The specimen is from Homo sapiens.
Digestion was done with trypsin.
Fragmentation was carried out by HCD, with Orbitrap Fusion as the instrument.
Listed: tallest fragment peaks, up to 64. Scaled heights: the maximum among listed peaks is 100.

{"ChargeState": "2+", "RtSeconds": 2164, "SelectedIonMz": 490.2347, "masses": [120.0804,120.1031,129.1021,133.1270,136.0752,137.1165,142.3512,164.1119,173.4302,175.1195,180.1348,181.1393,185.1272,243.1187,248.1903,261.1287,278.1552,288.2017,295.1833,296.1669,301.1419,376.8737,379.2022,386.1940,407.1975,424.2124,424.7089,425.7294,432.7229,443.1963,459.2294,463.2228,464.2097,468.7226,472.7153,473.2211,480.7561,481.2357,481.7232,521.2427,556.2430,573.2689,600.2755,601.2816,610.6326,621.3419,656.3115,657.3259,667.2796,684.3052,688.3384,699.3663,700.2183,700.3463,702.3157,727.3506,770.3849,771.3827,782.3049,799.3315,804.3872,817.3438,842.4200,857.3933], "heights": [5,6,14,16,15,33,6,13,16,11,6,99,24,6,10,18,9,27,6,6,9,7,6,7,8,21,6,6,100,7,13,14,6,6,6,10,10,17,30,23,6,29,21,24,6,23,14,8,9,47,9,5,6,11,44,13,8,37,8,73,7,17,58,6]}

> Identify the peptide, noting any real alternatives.
DR(+6.02)ENYDR(+6.02)
Est. probability: 0.99

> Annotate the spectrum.
- 181.14: y1
- 296.17: y2
- 459.23: y3
- 573.27: y4
- 702.32: y5
- 432.72: y6^2+
- 278.16: b2
- 407.20: b3
- 521.24: b4
- 684.31: b5
- 799.33: b6
- 164.11: y1-17
- 556.24: y4-17
- 424.21: y6-17^2+
- 667.28: b5-17
- 782.30: b6-17
- 379.20: a3
- 656.31: a5
- 481.24: precursor-18^2+
- 481.72: precursor-17^2+
- 136.08: imm(Y)

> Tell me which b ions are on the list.
b2, b3, b4, b5 and b6.